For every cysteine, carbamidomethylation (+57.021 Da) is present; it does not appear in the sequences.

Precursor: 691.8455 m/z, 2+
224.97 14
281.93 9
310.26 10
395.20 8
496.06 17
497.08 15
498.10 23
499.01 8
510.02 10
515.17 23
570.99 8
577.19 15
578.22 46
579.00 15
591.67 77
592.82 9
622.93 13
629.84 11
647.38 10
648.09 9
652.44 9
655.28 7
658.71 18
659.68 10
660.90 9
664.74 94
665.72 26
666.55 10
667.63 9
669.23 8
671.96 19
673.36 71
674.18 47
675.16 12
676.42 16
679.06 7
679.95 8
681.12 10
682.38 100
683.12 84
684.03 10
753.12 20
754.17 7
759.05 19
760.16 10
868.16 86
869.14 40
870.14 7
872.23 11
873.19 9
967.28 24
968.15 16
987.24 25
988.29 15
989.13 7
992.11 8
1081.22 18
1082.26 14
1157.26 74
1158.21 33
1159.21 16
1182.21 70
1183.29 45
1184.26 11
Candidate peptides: {"TVTNVDAGESVYK": "very strong, 99%"}
Modified residues: none; Chemical formula: C59H95N15O23; Error: +2.8 ppm; Intensity explained: 32%; Taxon: Ceratopteris richardii; Stretches of unproven order: T1-V2, A7-E9, S10-K13
Assignments:
y8+	868.16
y11++	591.67
y11+	1182.21
y11+ iso1	1183.29
y8+ iso1	869.14
y9+	967.28
b5-NH3+	498.10
b5+	515.17
y7+	753.12
y10+	1081.22
y4+	496.06
y9+ iso1	968.15
y10+ iso1	1082.26
b5-NH3+ iso1	499.01
y7+ iso1	754.17

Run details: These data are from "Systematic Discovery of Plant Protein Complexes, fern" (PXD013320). Organism: Ceratopteris richardii. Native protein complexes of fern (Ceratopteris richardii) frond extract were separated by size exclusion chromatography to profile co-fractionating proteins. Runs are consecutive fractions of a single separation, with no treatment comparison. Experimental condition: run type: fraction series; material: frond extract; extract: native extract, size exclusion chromatography. The digest was prepared with trypsin. Acquisition instrument: Orbitrap Fusion. MS2 resolution: low (0.5 m/z tolerance).